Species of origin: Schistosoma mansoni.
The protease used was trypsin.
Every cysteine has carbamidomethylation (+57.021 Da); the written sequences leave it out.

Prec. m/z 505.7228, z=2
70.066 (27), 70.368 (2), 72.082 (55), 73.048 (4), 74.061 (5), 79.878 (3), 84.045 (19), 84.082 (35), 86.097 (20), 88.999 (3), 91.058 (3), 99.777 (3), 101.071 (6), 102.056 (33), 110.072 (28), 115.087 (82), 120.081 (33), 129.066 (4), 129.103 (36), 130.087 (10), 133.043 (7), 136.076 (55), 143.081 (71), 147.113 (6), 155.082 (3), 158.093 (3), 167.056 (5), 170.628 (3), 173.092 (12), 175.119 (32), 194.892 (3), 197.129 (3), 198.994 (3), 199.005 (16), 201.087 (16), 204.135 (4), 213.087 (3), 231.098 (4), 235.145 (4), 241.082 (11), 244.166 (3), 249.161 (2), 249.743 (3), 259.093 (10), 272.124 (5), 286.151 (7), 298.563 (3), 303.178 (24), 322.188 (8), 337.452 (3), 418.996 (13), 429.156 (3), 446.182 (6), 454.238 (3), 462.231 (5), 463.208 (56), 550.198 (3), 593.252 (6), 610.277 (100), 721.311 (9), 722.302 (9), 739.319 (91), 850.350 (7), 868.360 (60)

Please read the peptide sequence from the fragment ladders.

The 2+ precursor ion, m/z 505.7228, has neutral mass 1009.431 Da.

Take water plus a proton (19.018) as the start and read the y series from the C-terminus:
y1 175.119: +156.101 = R
y2 303.178: +128.059 = Q
y3 463.208: +160.030 = C(+57.02)
y4 610.277: +147.069 = F
y5 739.319: +129.042 = E
y6 868.360: +129.041 = E
From: last y ion; to: whole peptide (MH+); difference: 142.08 = a gap consistent with A + A

b-ion ladder, read starting at the N-terminus, from a single proton (1.007):
b2 143.081: +142.074 = a gap consistent with A + A
b3 272.124: +129.043 = E

These singly charged ions give only part of the sequence: [gap 142.074]EEFCQR.

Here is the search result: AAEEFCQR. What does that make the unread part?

142.074 = AA (calculated 142.074)
Whole peptide: calculated 1009.429 Da, measured 1009.431.

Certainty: confident, 99%
Ions assigned: immonium E-H2O at 84.045; immonium Q at 101.071; immonium E at 102.056; a2 at 115.087; immonium F at 120.081; immonium C(cam) at 133.043; b2 at 143.081; y1-NH3 at 158.093; internal AE-CO at 173.092; y1 at 175.119; internal AE at 201.087; internal EE-CO at 231.098; internal EE-H2O at 241.082; internal EE at 259.093; b3 at 272.124; y2-NH3 at 286.151; y2 at 303.178; y3-NH3 at 446.182; y3 at 463.208; y4-NH3 at 593.252; y4 at 610.277; y5-H2O at 721.311; y5 at 739.319; y6-H2O at 850.350; y6 at 868.360